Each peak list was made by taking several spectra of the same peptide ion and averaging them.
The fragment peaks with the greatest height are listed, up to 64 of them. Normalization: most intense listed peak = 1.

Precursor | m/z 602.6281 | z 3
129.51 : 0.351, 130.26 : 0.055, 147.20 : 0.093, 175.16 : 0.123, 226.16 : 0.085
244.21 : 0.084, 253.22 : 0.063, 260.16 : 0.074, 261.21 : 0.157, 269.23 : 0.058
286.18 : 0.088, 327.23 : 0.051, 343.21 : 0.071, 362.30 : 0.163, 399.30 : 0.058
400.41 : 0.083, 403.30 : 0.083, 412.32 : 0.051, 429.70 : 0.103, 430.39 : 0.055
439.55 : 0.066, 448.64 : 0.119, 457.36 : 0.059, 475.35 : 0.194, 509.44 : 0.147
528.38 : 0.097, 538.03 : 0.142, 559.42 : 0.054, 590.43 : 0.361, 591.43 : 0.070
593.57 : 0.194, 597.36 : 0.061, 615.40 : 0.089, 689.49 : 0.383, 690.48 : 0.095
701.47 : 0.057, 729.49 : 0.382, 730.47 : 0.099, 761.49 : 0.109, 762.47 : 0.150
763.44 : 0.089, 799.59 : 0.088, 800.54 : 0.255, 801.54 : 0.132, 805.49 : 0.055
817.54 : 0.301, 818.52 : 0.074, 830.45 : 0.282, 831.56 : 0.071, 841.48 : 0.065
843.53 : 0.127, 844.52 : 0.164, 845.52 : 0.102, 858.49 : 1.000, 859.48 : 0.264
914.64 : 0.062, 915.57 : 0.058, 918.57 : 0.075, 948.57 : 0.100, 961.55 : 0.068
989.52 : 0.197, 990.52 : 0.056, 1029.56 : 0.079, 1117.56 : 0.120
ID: LREESNEMQVDLTNK (firm)
Theoretical neutral mass: 1804.8625 Da; Explained intensity: 65%; Residues the ladder does not order: L1-E3
Matched peaks:
147.20 y1
261.21 y2
362.30 y3
475.35 y4
590.43 y5
689.49 y6
817.54 y7
948.57 y8
399.30 b3
528.38 b4
615.40 b5
729.49 b6
858.49 b7
429.70 b7++
989.52 b8
1117.56 b9
559.42 b9++
830.45 b14++
130.26 y1-NH3
244.21 y2-NH3
457.36 y4-H2O
800.54 y7-NH3
400.41 y7-H2O++
253.22 b2-NH3
597.36 b5-H2O
841.48 b7-NH3
701.47 a6
591.43 y5 isotope
690.48 y6 isotope
730.47 b6 isotope
801.54 y7-NH3 isotope
818.52 y7 isotope
859.48 b7 isotope
990.52 b8 isotope

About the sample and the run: This sample is of Zea mays origin. Fragmentation method: HCD. Fragment m/z values are accurate only to about 0.5.